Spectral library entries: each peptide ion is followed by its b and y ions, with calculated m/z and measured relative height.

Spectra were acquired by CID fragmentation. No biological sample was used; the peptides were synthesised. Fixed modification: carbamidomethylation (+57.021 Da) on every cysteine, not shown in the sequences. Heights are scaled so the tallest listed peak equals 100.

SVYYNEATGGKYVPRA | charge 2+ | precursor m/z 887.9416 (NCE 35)
343.209 40 y3
350.171 6 b3
442.277 24 y4
510.285 3 y10++
513.234 2 b4
574.807 3 y11++
605.341 34 y5
627.277 2 b5
631.828 9 y12++
713.360 26 y13++
716.841 1 b13++
733.436 10 y6
756.320 7 b6
765.367 1 b14++
790.457 18 y7
794.891 100 y14++
827.357 3 b7
843.418 13 b15++
844.426 9 y15++
847.478 52 y8
928.405 2 b8
948.526 52 y9
985.426 3 b9
1019.563 56 y10
1042.448 2 b10
1148.606 26 y11
1170.543 5 b11
1262.649 32 y12
1333.606 19 b12
1425.712 12 y13
1432.674 35 b13
1588.775 9 y14

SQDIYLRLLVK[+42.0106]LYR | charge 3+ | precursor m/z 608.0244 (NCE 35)
216.098 7 b2
311.190 2 y4++
331.125 6 b3
338.182 19 y2
360.724 3 y5++
417.266 1 y6++
438.732 2 b7++
444.209 5 b4
451.266 10 y3
495.274 7 b8++
551.858 22 y8++
601.351 14 b10++
621.372 14 y4
686.403 22 b11++
689.932 34 y10++
720.440 19 y5
742.945 11 b12++
746.474 19 y11++
803.988 100 y12++
824.477 6 b13++
833.524 3 y6
876.457 1 b7
946.608 3 y7
989.541 2 b8
1102.709 3 y8
1201.694 1 b10

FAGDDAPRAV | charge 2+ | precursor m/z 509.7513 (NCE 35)
219.113 31 b2
276.134 5 b3
345.224 6 y3
391.161 23 b4
400.698 7 y8++
415.693 9 b8++
436.217 10 y9++
442.277 64 y4
451.212 19 b9++
513.314 2 y5
577.225 18 b6
628.341 32 y6
743.368 10 y7
800.390 100 y8
830.379 3 b8
871.427 9 y9
901.416 3 b9

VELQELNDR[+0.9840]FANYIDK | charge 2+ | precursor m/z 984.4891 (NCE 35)
342.202 4 b3
375.224 13 y3
470.261 7 b4
538.287 28 y4
599.304 11 b5
652.330 38 y5
685.341 1 y11++
712.388 19 b6
723.367 46 y6
749.862 1 y12++
797.381 4 b13++
813.892 13 y13++
826.430 11 b7
853.923 7 b14++
870.436 100 y7
911.436 2 b15++
934.955 2 y15++
941.457 20 b8
1027.521 17 y8
1098.543 10 b9
1142.548 27 y9
1245.611 11 b10
1256.591 60 y10
1316.648 13 b11
1369.675 32 y11
1430.691 12 b12
1498.717 25 y12
1593.754 13 b13
1626.776 4 y13
1706.838 12 b14
1739.860 1 y14
1821.865 5 b15

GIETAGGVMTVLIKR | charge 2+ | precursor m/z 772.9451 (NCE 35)
300.155 3 b3
303.214 8 y2
401.203 5 b4
416.298 9 y3
430.773 2 y7++
472.240 5 b5
480.307 2 y8++
529.262 23 b6
537.329 14 y10++
572.847 11 y11++
586.283 3 b7
623.371 50 y12++
628.450 20 y5
685.352 10 b8
685.889 6 b14++
687.892 31 y13++
729.498 35 y6
744.434 23 y14++
816.392 6 b9
860.539 67 y7
917.440 9 b10
959.607 15 y8
1016.508 40 b11
1073.650 100 y10
1129.592 4 b12
1144.687 27 y11
1242.676 3 b13
1245.735 12 y12
1370.771 4 b14
1374.777 3 y13

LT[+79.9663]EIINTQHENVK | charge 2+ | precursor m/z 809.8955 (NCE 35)
246.181 3 y2
295.105 3 b2
360.224 15 y3
377.696 2 y6++
424.148 8 b3
428.220 2 y7++
485.241 6 y8++
489.267 25 y4
537.232 22 b4
541.783 5 y9++
565.766 6 b9++
598.325 21 y10++
626.326 45 y5
630.287 3 b10++
650.316 7 b5
662.846 100 y11++
736.843 13 b12++
754.384 36 y6
764.359 11 b6
855.432 41 y7
865.407 3 b7
969.475 99 y8
993.465 1 b8
1082.559 66 y9
1130.524 8 b9
1195.643 18 y10
1259.567 4 b10
1324.686 3 y11
1373.610 4 b11
1472.678 11 b12

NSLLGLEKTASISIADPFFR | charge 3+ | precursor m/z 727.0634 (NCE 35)
235.132 1 y3++
283.658 2 y4++
315.166 2 b3
322.187 2 y2
341.171 1 y5++
428.250 1 b4
433.232 3 y7++
469.256 4 y3
476.748 2 y8++
478.774 2 b9++
485.272 6 b5
514.293 3 b10++
533.290 4 y9++
557.809 7 b11++
566.309 41 y4
576.806 5 y10++
598.356 3 b6
612.325 5 y11++
614.351 20 b12++
657.867 21 b13++
662.848 9 y12++
681.336 81 y5
714.409 18 b14++
749.927 16 b15++
752.373 100 y6
791.417 2 y14++
807.441 30 b16++
855.493 10 b8
865.457 24 y7
876.470 3 y16++
929.501 2 b18++
933.012 13 y17++
952.489 39 y8
956.541 8 b9
989.554 6 y18++
1003.036 4 b19++
1027.578 8 b10
1033.070 1 y19++
1065.573 1 y9
1114.610 5 b11
1152.605 2 y10
1227.694 7 b12
1314.726 3 b13